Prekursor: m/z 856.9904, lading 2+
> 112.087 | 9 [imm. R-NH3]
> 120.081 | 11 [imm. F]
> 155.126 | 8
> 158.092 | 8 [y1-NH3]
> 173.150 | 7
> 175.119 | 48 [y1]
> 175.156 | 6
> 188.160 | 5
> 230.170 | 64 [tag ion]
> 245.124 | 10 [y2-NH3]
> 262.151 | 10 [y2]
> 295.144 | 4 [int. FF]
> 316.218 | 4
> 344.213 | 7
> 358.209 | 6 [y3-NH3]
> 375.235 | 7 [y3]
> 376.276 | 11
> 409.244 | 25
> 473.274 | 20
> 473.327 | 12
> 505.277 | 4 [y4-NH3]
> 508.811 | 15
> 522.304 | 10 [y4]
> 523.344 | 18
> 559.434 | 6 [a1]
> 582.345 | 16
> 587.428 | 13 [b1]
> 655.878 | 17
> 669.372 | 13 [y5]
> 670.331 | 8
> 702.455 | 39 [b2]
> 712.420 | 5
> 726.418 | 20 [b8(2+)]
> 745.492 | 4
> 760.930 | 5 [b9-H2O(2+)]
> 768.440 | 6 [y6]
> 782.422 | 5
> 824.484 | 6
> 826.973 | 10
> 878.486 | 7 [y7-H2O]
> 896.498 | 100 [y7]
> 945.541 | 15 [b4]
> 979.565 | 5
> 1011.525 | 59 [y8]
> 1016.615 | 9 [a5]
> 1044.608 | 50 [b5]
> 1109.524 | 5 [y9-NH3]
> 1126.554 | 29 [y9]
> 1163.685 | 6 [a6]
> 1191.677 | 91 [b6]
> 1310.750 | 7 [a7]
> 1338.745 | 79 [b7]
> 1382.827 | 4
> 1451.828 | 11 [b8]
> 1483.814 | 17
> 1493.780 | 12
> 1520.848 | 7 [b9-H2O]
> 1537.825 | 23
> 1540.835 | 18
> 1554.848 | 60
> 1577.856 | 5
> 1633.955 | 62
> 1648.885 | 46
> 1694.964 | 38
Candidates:
1. [TMT6plex]-K[TMT6plex]DDQVFFLSR: 0.99
Mods: a TMT 6/10/11-plex tag on the N-terminus and a TMT 6/10/11-plex tag on K1; Share of listed intensity explained: 61%; Bond coverage: 9 of 9; Neutral mass: 1711.966 Da

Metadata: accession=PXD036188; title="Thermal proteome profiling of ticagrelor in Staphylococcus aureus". This one is from Staphylococcus aureus. Sample details: tmt mix: ticagrelor doses and temperatures (2D thermal proteome profiling). The proteins were cleaved with trypsin. Run on Q Exactive.